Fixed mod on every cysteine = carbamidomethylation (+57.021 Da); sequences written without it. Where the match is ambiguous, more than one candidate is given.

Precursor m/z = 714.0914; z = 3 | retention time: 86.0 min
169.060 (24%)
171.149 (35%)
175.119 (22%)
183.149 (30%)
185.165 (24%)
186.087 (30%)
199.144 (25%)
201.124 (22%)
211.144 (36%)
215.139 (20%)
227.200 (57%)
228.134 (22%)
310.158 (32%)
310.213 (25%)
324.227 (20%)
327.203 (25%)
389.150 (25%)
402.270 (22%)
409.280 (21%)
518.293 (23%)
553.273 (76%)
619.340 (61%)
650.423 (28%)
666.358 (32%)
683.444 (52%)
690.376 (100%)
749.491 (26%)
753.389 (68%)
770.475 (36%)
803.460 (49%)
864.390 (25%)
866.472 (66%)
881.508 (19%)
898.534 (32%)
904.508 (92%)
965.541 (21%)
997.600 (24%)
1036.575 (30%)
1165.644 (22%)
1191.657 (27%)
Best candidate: VVQPLLVSISSITLATETIR
Reliability: 0.99
Runners-up: nothing close
PTMs: none
Chemical formula: C96H170N24O30
Calculated monoisotopic mass: 2139.2515 Da
Cleavages seen: 11 of 19
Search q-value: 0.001
Protein's organism: Drosophila melanogaster
Cleavage: one end was not made by the enzyme
Order not shown by the fragments: P4-L6, S8-I9, S10-I12, E17-I19
Peak identities: 175.12 -> y1, 518.29 -> y4, 619.34 -> y5, 690.38 -> y6, 803.46 -> y7, 904.51 -> y8, 1191.66 -> y11, 199.14 -> b2, 327.20 -> b3, 650.42 -> b6, 749.49 -> b7, 898.53 -> y17-18^2, 171.15 -> a2, 324.23 -> int(PLL)

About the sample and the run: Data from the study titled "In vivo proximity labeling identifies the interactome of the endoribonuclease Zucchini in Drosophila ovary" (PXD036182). Origin (species): Drosophila melanogaster. Digestion protease: trypsin. Tandem mass spectra were obtained on Orbitrap Eclipse by means of HCD fragmentation.